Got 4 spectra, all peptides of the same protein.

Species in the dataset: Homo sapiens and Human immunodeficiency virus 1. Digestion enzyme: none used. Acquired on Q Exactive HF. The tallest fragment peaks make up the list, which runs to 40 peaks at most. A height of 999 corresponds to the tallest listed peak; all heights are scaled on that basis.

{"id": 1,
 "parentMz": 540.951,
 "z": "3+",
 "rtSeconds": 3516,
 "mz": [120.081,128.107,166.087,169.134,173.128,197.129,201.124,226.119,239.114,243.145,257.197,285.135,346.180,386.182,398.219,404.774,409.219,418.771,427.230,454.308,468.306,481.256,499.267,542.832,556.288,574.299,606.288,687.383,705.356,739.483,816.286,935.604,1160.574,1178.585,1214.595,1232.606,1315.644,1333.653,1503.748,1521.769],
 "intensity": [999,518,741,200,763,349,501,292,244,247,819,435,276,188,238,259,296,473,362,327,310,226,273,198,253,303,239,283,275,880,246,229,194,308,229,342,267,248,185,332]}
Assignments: 120.081 = immonium F, 173.128 = a2, 201.124 = b2, 427.230 = y4, 1521.769 = y13, 1178.585 = y10, 574.299 = y5, 409.219 = y4-H2O, 687.383 = y6, 705.356 = b6, 499.267 = int(LFHT), 556.288 = y5-H2O, 398.219 = int(LFH), 1160.574 = y10-H2O, 386.182 = int(FHT), 1503.748 = y13-H2O
Sequence: VTNKFDTQLFHTIG, 99%

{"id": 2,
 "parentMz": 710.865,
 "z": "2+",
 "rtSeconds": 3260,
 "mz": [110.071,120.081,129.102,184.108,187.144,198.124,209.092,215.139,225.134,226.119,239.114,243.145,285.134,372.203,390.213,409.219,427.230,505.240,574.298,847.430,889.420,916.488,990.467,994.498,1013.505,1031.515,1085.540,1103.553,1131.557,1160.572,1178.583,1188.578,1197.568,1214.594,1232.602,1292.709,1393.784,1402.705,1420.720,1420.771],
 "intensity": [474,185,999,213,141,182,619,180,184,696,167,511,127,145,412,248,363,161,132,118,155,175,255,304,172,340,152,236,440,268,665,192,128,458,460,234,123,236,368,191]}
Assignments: 226.119 = b2-NH3, 1178.583 = y10, 243.145 = b2, 110.071 = immonium H, 1232.602 = b10, 1214.594 = b10-H2O, 1131.557 = b9, 390.213 = b3, 1420.720 = prec, 427.230 = y4, 1031.515 = y9, 994.498 = b8, 1160.572 = y10-H2O, 409.219 = y4-H2O, 120.081 = immonium F, 225.134 = b2-H2O, 215.139 = int(TI), 916.488 = y8, 1013.505 = y9-H2O, 239.114 = int(HT), 505.240 = b4, 372.203 = b3-H2O, 187.144 = int(TI-CO), 574.298 = y5, 285.134 = int(FH), 847.430 = b7
Sequence: NKFDTQLFHTIG, 99%

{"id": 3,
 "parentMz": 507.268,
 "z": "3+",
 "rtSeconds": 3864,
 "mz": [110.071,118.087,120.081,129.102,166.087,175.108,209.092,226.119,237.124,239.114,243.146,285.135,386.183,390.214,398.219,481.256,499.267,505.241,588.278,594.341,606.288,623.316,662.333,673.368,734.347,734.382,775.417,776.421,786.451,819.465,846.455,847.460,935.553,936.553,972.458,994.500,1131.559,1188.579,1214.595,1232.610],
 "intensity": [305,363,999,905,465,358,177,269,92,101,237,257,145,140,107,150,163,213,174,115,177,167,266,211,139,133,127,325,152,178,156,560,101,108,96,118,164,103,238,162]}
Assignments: 120.081 = immonium F, 118.087 = y1, 175.108 = y2, 110.071 = immonium H, 226.119 = b2-NH3, 285.135 = int(FH), 1214.595 = b10-H2O, 243.146 = b2, 505.241 = b4, 673.368 = y6, 606.288 = b5, 588.278 = b5-H2O, 1131.559 = b9, 499.267 = int(LFHT), 1232.610 = b10, 786.451 = y7, 386.183 = int(FHT), 390.214 = b3, 734.347 = b6, 994.500 = b8, 398.219 = int(LFH), 239.114 = int(HT)
Sequence: NKFDTQLFHTIGV, 98%

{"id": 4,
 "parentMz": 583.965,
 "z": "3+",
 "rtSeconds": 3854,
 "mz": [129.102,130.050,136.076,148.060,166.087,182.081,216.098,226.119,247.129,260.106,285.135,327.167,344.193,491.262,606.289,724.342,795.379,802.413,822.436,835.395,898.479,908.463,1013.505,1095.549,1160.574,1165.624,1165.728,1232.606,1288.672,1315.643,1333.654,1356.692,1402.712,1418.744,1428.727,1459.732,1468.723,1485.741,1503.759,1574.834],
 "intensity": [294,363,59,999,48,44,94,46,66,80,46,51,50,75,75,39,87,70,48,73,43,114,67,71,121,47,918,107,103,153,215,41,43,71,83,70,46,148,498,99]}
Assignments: 148.060 = y1, 1503.759 = b13, 130.050 = y1-H2O, 1333.654 = b11, 1315.643 = b11-H2O, 1485.741 = b13-H2O, 1232.606 = b10, 216.098 = b2, 1428.727 = b12-H2O, 606.289 = b5, 491.262 = b4, 835.395 = b7, 1095.549 = b9, 802.413 = y7, 247.129 = y2, 327.167 = b3-NH3, 344.193 = b3, 285.135 = int(FH)
Sequence: TNKFDTQLFHTIGVE, 99%

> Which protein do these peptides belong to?
Ras-related protein Rab-9A (RAB9A, P51151, Homo sapiens).

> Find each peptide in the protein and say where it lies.
VTNKFDTQLFHTIG (28-41), TNKFDTQLFHTIGVE (29-43), NKFDTQLFHTIG (30-41), NKFDTQLFHTIGV (30-42).

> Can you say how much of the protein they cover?
16 of its 201 residues (8%).